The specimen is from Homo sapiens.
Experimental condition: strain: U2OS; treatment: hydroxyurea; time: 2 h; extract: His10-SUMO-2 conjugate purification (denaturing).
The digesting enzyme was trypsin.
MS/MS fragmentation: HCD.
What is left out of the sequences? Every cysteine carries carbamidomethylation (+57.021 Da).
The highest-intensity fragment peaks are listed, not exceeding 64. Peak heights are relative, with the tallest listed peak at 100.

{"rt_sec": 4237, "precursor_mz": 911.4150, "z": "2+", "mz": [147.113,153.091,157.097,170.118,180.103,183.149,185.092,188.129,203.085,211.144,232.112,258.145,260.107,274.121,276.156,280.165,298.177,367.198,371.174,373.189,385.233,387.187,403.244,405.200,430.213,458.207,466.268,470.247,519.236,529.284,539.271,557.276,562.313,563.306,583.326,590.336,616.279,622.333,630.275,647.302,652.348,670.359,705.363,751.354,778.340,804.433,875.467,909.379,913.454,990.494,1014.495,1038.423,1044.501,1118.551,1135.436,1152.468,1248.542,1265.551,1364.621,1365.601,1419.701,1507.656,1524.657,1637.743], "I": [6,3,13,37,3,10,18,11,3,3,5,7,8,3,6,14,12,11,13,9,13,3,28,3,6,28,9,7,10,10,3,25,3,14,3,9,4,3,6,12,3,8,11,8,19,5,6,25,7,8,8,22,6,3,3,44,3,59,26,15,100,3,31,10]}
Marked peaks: 147.113 (y1+), 157.097 (a2+), 183.149 (int(PI-CO)), 185.092 (b2+), 211.144 (int(PI)), 232.112 (int(CV-CO)), 258.145 (y2-H2O+), 260.107 (int(CV)), 274.121 (int(IC)), 276.156 (y2+), 280.165 (b3-H2O+), 298.177 (b3+), 371.174 (int(PIC)), 373.189 (int(ICV)), 387.187 (y3-H2O+), 405.200 (y3+), 430.213 (a4+), 458.207 (b4+), 470.247 (int(PICV)), 519.236 (y4+), 529.284 (a5+), 539.271 (b5-H2O+), 557.276 (b5+), 583.326 (int(PICVL)), 630.275 (y5-NH3+), 647.302 (y5+), 652.348 (b6-H2O+), 670.359 (b6+), 778.340 (y6+), 909.379 (y7+), 913.454 (b8+), 1038.423 (y8+), 1135.436 (y9-NH3+), 1152.468 (y9+), 1265.551 (y10+), 1364.621 (y11+), 1524.657 (y12+), 1637.743 (y13+)
Putative peptide: SPICVLNEMMQNEEK, almost certain, 99%
PTMs: only the fixed ones | Formula: C74H124N20O27S3 | Share of listed intensity explained: 60% | Backbone bonds with an ion: 13 of 14 | Source protein: Zinc finger protein 644 (ZNF644, Q9H582) | Location: 1074-1088 | Taxon: Homo sapiens